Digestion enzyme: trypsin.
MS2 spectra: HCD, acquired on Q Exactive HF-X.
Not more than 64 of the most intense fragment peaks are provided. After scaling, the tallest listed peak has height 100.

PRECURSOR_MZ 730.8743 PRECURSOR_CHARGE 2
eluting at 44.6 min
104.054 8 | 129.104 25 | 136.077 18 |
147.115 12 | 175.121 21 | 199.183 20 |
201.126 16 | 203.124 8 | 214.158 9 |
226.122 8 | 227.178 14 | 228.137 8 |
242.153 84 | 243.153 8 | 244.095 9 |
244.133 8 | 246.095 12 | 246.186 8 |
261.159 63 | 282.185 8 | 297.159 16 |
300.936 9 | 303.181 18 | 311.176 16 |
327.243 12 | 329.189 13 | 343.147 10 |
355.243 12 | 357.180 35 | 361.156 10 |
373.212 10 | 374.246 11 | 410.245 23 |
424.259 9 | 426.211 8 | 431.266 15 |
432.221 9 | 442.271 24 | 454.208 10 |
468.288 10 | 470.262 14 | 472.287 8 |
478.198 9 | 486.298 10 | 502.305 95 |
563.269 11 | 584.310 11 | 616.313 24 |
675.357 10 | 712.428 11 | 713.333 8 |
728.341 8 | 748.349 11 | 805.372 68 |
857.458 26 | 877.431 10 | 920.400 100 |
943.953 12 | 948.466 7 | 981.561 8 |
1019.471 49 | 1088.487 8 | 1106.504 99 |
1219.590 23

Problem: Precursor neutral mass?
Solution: Mass (neutral) 1459.734 Da, computed as (m/z − 1.00728) × 2.

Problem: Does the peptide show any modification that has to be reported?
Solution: Yes. What should be reported: deamidation on N7.

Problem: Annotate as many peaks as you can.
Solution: y9 (920.400) | y11 (1106.504) | b3 (242.153) | y8 (805.372) | y10 (1019.471) | b5 (442.271) | y12 (1219.590) | y1 (175.121) | internal IL-CO (199.183) | y3 (303.181) | internal LS (201.126) | internal IL (227.178) | y7 (748.349) | y5 (563.269) | b5-H2O (424.259) | a3 (214.158) | y4 (432.221) | imm M (104.054) | y11-H2O (1088.487)

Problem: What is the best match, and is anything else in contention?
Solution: AGILSVN[Deamidated]GGQMEGAR [99%]

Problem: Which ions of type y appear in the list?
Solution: y1, y3, y4, y5, y7, y8, y9, y10, y11 and y12.

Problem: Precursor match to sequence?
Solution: The m/z should be 730.8617 in theory, so the error is +17.2 ppm.

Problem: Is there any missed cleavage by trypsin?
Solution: No missed cleavages.

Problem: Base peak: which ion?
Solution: m/z 920.400 represents y9, namely the last 9 residues (NGGQMEGAR), charge 1+.